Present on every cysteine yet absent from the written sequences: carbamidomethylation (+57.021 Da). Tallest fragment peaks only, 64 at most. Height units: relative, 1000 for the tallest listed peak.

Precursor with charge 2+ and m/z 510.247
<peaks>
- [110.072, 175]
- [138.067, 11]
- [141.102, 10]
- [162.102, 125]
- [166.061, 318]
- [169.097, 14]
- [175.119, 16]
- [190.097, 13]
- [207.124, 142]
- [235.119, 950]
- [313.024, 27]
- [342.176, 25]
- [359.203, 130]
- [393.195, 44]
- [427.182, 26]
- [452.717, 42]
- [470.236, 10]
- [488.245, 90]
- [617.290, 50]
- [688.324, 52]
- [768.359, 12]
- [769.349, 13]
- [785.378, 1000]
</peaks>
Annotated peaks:
175.119 → y1
359.203 → y3
488.245 → y4
617.290 → y5
688.324 → y6
785.378 → y7
393.195 → y7^2
235.119 → b2
342.176 → y3-17
470.236 → y4-18
768.359 → y7-17
452.717 → y8-18^2
207.124 → a2
141.102 → internal PA-28
169.097 → internal PA
427.182 → internal PAEE
110.072 → imm H
Putative peptide: PHPAEEPSR
Probability: 0.99
Could also be: nothing close
Mods: none
Molecular formula: C43H66N14O15
Share of listed intensity explained: 85%
Cleavages seen: 6 of 8
Source protein: Ligand-gated cation channel ZACN (ZACN, Q401N2)
Residues: 345-353
Organism: Homo sapiens
Measured neutral mass: 1018.479 Da
Residues the ladder does not order: P1-H2, P7-S8

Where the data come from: Sample origin: Homo sapiens. Fragment ions were generated by HCD.